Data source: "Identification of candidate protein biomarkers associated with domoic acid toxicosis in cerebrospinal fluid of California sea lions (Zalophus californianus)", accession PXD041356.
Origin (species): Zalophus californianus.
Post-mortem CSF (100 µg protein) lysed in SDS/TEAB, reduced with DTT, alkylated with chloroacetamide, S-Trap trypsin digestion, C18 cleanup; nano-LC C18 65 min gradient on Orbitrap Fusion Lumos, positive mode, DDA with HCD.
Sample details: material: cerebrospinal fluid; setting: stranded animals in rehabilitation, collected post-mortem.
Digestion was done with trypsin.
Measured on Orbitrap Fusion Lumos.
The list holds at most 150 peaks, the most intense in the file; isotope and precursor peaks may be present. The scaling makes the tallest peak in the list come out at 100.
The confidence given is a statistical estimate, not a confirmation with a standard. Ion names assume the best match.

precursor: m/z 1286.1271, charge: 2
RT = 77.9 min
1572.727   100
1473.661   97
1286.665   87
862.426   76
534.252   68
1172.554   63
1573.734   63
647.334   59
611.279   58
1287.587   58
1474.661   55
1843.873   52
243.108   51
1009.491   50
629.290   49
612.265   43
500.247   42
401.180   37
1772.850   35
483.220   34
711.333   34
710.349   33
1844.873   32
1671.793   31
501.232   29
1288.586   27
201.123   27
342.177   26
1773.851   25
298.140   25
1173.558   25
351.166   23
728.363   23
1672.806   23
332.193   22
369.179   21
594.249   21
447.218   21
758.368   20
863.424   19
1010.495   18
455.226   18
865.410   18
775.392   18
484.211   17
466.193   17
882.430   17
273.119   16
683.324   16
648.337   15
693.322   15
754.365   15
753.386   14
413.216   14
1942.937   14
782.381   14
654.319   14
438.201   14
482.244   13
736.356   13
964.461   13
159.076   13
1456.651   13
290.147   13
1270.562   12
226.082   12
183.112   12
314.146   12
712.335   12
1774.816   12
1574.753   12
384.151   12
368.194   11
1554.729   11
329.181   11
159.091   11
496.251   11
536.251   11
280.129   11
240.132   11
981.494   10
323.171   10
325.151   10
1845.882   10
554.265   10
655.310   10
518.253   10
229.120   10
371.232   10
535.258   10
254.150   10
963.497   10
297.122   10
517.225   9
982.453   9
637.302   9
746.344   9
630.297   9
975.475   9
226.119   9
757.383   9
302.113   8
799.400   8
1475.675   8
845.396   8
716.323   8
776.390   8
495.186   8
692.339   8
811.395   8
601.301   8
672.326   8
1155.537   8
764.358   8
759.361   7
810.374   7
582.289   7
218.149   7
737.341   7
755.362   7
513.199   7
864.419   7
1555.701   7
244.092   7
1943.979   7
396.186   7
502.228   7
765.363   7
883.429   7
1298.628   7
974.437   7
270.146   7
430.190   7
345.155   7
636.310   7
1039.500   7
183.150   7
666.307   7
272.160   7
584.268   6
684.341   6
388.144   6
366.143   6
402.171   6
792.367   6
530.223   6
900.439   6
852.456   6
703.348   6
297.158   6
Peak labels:
- 218.149: y_2 +AK
- 332.193: y_3 +N
- 447.218: y_4 +D
- 534.252: y_5 +S
- 647.334: y_6 +L
- 775.392: y_7 +Q
- 862.426: y_8 +S
- 1009.491: y_9 +F
- 1172.554: y_10 +Y
- 1473.661: y_12 +WD
- 737.341: y_12(2+)
- 1572.727: y_13 +V
- 1671.793: y_14 +V
- 1772.850: y_15 +T
- 1843.873: y_16 +A
- 1942.937: y_17 +V
- 229.120: b_2 +EV
- 501.232: b_5 +SAN
- 629.290: b_6 +Q
- 728.363: b_7 +V
- 799.400: b_8 +A
- 900.439: b_9 +T
- 430.190: y_4-NH3
- 517.225: y_5-NH3
- 757.383: y_7-H2O
- 758.368: y_7-NH3
- 845.396: y_8-NH3
- 1155.537: y_10-NH3
- 1270.562: y_11-NH3
- 1456.651: y_12-NH3
- 1554.729: y_13-H2O
- 1555.701: y_13-NH3
- 298.140: b_3-H2O
- 369.179: b_4-H2O
- 483.220: b_5-H2O
- 484.211: b_5-NH3
- 611.279: b_6-H2O
- 612.265: b_6-NH3
- 710.349: b_7-H2O
- 711.333: b_7-NH3
- 882.430: b_9-H2O
- 981.494: b_10-H2O
- 201.123: a_2
- 159.076: internal SA
- 243.108: internal NQ
- 254.150: internal VAT-H2O
- 272.160: internal VAT
- 273.119: internal SAN
- 302.113: internal WD
- 314.146: internal ANQ
- 329.181: internal SQL
- 342.177: internal NQV
- 388.144: internal SDNA
- 401.180: internal VWD
- 413.216: internal ANQV
- 500.247: internal VVWD
- 513.199: internal DYFS
- 159.091: Imm-W
- 535.258: y_5+i
- 630.297: b_6+i
- 648.337: y_6+i
- 712.335: b_7-NH3+i
- 776.390: y_7+i
- 863.424: y_8+i
- 864.419: y_8+2i
- 883.429: b_9-H2O+i
- 1010.495: y_9+i
- 1173.558: y_10+i
- 1474.661: y_12+i
- 1475.675: y_12+2i
- 1573.734: y_13+i
- 1672.806: y_14+i
- 1773.851: y_15+i
- 1844.873: y_16+i
- 1845.882: y_16+2i
Interpretation: EVSANQVATVVWDYFSQLSDNAK (prob. 99%)
Error: +4.2 ppm | Backbone bonds with an ion: 17 of 22 | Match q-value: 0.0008 | From protein: Apolipoprotein A-IV (APOA4, A0A6J2C0Z8) | Protein's organism: Zalophus californianus | Precursor neutral mass: 2570.240 Da | Specificity: one end was not made by the enzyme